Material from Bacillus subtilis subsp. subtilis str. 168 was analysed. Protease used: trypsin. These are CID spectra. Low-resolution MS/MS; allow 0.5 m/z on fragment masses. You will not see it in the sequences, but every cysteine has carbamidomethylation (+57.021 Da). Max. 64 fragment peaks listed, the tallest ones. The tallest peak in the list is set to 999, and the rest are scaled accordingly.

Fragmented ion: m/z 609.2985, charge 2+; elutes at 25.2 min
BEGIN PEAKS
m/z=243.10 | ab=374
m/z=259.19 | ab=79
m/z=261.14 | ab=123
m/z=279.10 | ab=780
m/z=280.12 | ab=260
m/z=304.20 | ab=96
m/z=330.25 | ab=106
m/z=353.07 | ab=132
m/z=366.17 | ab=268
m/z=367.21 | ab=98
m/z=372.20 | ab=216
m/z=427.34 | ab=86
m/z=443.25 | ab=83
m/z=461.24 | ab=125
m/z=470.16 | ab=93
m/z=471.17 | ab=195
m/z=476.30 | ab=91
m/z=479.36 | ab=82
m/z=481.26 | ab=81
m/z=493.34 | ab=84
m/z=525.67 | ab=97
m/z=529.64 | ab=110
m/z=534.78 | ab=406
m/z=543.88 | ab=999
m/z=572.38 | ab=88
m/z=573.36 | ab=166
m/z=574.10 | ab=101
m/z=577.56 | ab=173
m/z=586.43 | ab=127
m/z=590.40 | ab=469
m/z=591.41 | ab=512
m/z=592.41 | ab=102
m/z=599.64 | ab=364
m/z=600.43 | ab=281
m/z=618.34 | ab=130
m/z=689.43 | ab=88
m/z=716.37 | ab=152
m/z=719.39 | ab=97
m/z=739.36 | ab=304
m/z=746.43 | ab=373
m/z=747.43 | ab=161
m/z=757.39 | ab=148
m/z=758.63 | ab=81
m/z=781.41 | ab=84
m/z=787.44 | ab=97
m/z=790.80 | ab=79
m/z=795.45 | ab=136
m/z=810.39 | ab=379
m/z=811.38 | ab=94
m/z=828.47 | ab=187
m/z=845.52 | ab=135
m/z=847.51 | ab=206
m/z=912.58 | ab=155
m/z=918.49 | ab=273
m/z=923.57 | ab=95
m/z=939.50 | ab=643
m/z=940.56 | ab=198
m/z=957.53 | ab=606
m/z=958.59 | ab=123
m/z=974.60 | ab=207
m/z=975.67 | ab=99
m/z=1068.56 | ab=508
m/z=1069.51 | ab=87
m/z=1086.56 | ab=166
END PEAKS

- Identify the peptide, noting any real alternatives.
  EGIAKEEAEEL 99%

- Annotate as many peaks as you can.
  261.14 (y2); 372.20 (y3-H2O); 443.25 (y4-H2O); 461.24 (y4); 481.26 (b5-H2O); 543.88 (b10^2); 590.40 (y5); 719.39 (y6); 739.36 (b7-H2O); 757.39 (b7); 810.39 (b8-H2O); 811.38 (b8-H2O 13C); 828.47 (b8); 847.51 (y7); 918.49 (y8); 939.50 (b9-H2O); 940.56 (b9-H2O 13C); 957.53 (b9); 958.59 (b9 13C); 1068.56 (b10-H2O); 1086.56 (b10)

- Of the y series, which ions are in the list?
  y2, y4, y5, y6, y7 and y8.